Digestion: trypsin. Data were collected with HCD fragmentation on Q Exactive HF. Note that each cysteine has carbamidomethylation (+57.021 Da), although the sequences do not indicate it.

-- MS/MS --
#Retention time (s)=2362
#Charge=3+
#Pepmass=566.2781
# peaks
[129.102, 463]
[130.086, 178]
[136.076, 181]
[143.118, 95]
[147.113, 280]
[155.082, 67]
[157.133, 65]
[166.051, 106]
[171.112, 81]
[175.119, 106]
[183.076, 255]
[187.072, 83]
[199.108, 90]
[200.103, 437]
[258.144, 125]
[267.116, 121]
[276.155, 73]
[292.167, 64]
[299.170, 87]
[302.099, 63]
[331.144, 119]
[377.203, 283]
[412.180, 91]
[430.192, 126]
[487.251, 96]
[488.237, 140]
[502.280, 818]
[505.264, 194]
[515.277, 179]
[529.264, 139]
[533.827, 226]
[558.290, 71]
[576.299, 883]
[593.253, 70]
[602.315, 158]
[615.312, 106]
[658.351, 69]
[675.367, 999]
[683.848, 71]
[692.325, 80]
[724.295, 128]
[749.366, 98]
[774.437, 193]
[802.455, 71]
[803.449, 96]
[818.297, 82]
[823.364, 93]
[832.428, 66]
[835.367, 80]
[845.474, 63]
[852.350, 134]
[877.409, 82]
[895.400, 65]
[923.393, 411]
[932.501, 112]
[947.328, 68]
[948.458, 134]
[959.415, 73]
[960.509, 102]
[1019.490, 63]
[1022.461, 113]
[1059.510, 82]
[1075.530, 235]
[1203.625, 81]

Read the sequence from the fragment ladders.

Precursor: m/z 566.2781; charge: 3+; neutral mass: 1695.812 Da.

The y ions, taken from the C-terminus, build up from water plus a proton (19.018):
y1 147.113: +128.095 = K
y2 276.155: +129.042 = E
y3 377.203: +101.048 = T
y4 505.264: +128.061 = Q
y5 576.299: +71.035 = A
y6 675.367: +99.068 = V
y7 774.437: +99.070 = V
y8 845.474: +71.037 = A
y9 960.509: +115.035 = D
y10 1075.530: +115.021 = D
y11 1203.625: +128.095 = K
Remainder from the last y ion to MH+: 493.19 = unidentified residues

For the b series, read from the N-terminus and start from a proton (1.007):
b2 200.103: +199.096 = possibly A + Q
b3 331.144: +131.041 = M
b ion 852.350: +521.206 = unidentified residues
b ion 923.393: +71.043 = A
b ion 1022.461: +99.068 = V

b 331.144 plus y 1203.625 differs from the neutral mass plus two protons by 163.06 = Y

Result: {199.096}MYKDDAVVAQTEK, incomplete where a mass is shown.

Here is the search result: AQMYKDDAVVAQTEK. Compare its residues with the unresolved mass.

199.096 Da is AQ, whose residues add up to 199.096.
Calculated mass 1695.814 Da; observed 1695.812 Da.

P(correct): 99%
Peak assignments: 129.102 [y1-H2O] | 130.086 [y1-NH3] | 136.076 [Y immonium] | 143.118 [int. AV-CO] | 147.113 [y1] | 171.112 [int. AV] | 183.076 [b2-NH3] | 187.072 [int. DA] | 200.103 [b2] | 258.144 [y2-H2O] | 276.155 [y2] | 292.167 [int. YK] | 299.170 [int. VAQ] | 302.099 [int. DDA] | 331.144 [b3] | 377.203 [y3] | 430.192 [int. KDDA] | 487.251 [y4-H2O] | 488.237 [y4-NH3] | 505.264 [y4] | 529.264 [y10-H2O^2] | 558.290 [y5-H2O] | 576.299 [y5] | 602.315 [y11^2] | 675.367 [y6] | 683.848 [y12^2] | 749.366 [y13^2] | 774.437 [y7] | 845.474 [y8] | 852.350 [b7] | 895.400 [a8] | 923.393 [b8] | 960.509 [y9] | 1022.461 [b9] | 1075.530 [y10] | 1203.625 [y11]